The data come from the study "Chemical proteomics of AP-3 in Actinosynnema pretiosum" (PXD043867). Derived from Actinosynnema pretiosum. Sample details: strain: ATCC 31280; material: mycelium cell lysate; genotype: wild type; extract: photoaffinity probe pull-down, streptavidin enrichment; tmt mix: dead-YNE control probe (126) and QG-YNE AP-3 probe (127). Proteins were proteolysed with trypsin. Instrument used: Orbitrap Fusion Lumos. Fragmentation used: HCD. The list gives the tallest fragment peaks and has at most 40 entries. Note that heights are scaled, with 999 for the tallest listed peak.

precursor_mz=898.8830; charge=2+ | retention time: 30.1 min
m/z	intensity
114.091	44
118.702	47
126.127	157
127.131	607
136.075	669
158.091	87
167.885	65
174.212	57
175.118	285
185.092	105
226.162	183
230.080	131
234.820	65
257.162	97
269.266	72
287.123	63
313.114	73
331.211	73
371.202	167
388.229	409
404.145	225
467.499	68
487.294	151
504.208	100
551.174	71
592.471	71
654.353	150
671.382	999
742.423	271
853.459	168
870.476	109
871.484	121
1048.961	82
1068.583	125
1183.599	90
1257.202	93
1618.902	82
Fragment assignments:
- immonium Y, 136.075
- y1-NH3+, 158.091
- y1+, 175.118
- int. PS, 185.092
- y2-NH3+, 257.162
- y3+, 331.211
- y4-NH3+, 371.202
- y4+, 388.229
- b3+, 404.145
- y5+, 487.294
- b4+, 551.174
- y7-NH3+, 654.353
- y7+, 671.382
- y8+, 742.423
- y9-NH3+, 853.459
- y9+, 870.476
- y9+ iso1, 871.484
Potential peptides:
  [Gln->pyro-Glu]-QEYM[Oxidation]DNM[Oxidation]QAPSVGGVR, confident
Error: +0.5 ppm
Explained intensity: 65%
Cleavages seen: 9 of 15
Taxon: Actinosynnema pretiosum
Neutral mass: 1795.751 Da
Residues the ladder does not order: Q1-Y3, D5-M7, P10-S11, G14-V15